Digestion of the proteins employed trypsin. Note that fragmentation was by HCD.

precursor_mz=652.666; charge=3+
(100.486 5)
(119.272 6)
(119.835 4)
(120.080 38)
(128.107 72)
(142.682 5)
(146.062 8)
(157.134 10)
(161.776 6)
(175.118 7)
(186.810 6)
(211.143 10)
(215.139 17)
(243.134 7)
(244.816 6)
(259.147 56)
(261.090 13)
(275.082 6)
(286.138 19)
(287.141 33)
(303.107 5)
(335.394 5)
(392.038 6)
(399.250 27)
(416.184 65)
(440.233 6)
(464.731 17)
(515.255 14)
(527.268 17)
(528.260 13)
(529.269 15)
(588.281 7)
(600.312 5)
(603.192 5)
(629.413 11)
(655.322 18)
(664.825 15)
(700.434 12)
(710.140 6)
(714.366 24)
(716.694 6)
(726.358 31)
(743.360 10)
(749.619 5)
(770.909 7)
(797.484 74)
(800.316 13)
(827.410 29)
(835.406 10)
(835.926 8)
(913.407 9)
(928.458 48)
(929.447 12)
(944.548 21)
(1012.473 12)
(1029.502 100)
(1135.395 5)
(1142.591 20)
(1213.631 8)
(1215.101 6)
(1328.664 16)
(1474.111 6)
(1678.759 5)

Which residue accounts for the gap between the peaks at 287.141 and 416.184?
The observed gap, 129.043, agrees with the residue mass of glutamate (E), 129.043.

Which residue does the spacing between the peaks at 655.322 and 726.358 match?
Difference 71.036, in line with alanine (A) (residue mass 71.037).

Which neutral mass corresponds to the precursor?
From (m/z − 1.00728) × 3 we get 1954.976 Da.

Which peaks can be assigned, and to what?
y1 +R 175.12
y3 +HQ 440.23
y4 +S 527.27
y5 +Q 655.32
y6 +A 726.36
y7 +T 827.41
y8 +T 928.46
y8++ 464.73
y9 +T 1029.50
y9++ 515.26
y10 +I 1142.59
y11 +A 1213.63
y12 +D 1328.66
y12++ 664.83
y13++ +V 714.37
y14++ +I 770.91
b2 +(+42.01)-IM 287.14
b3 +E 416.18
b4 +I 529.27
b6 +VD 743.36
y9-NH3 1012.47
a1 128.11
a2 259.15
internal-IT 215.14
internal-EI 243.13
internal-ME 261.09
internal-VDA 286.14

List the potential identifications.
(+42.01)-IMEIVDAITTTAQSHQR, 99%

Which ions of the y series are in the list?
y1, y3, y4, y5, y6, y7, y8, y9, y10, y11, y12, y13 and y14.

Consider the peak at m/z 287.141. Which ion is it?
The signal at m/z 287.141 corresponds to b2, namely the first 2 residues (IM), charge 1+.

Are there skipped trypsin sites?
Missed cleavages: none.